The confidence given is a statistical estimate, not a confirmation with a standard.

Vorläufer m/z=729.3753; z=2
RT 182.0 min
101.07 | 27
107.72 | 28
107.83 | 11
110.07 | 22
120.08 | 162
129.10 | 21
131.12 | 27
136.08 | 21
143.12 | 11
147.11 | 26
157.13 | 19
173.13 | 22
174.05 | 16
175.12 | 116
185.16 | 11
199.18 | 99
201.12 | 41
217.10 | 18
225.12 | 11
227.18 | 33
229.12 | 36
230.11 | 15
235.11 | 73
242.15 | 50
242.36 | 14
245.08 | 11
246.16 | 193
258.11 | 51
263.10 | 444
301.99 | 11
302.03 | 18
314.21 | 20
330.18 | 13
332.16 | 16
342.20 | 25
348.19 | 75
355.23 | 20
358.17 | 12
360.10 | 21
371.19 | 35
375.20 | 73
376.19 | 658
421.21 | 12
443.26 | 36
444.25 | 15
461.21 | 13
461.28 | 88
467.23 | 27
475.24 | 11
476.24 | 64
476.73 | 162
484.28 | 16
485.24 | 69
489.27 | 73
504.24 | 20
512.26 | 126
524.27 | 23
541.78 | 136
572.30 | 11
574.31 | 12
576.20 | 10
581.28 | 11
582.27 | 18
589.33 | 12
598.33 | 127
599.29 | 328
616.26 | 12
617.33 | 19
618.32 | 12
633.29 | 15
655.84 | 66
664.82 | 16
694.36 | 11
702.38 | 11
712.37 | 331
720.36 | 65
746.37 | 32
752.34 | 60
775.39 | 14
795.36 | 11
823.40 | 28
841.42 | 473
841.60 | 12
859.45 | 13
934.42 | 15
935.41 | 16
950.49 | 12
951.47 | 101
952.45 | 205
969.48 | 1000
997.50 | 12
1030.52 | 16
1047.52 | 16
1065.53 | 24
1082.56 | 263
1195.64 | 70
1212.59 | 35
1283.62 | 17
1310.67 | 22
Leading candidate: FDLIQELSHEAR (99%)
Modified residues: none; Molecular formula: C64H100N18O21; Monoisotopic mass: 1456.7310 Da; Error: +3.4 ppm; Share of listed intensity explained: 88%; From protein: Myosin-binding protein C, cardiac-type (MYBPC3, Q14896); Residues: 823-834; Protein's organism: Homo sapiens; Neutral mass: 1456.736 Da; Specificity: one end was not made by the enzyme; Order not shown by the fragments: none
Fragment assignments:
969.48	y8
376.19	b3
841.42	y7
263.10	b2
712.37	y6
599.29	y5
1082.56	y9
952.45	y8-NH3
246.16	y2
120.08	immonium F
476.73	y8-NH3++
541.78	y9++
598.33	y10++
512.26	y4
175.12	y1
951.47	y8-H2O
199.18	internal LI-CO
461.28	a4
348.19	a3
235.11	a2
489.27	b4
375.20	y3
1195.64	y10
485.24	y8++
655.84	y11++
476.24	y8-H2O++
258.11	internal QE
242.15	internal IQ
201.12	internal LS
229.12	internal DL
1212.59	b10
371.19	internal IQE
227.18	internal LI
746.37	b6
823.40	y7-H2O
467.23	internal ELSH
101.07	immonium Q
342.20	internal DLI
110.07	immonium H
173.13	internal LS-CO
1310.67	y11
355.23	internal LIQ
617.33	b5
582.27	y5-NH3
1283.62	b11
484.28	internal LIQE
230.11	internal QE-CO
358.17	b3-H2O
421.21	y7++
581.28	y5-H2O
694.36	y6-H2O

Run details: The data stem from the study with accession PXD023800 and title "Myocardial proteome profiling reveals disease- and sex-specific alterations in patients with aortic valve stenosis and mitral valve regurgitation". Organism of origin: Homo sapiens. Recorded for this sample: run type: pooled QC; method: Q Exactive HF-X, label-free data-dependent acquisition, unfractionated. Digestion was done with trypsin. The method of fragmentation was HCD.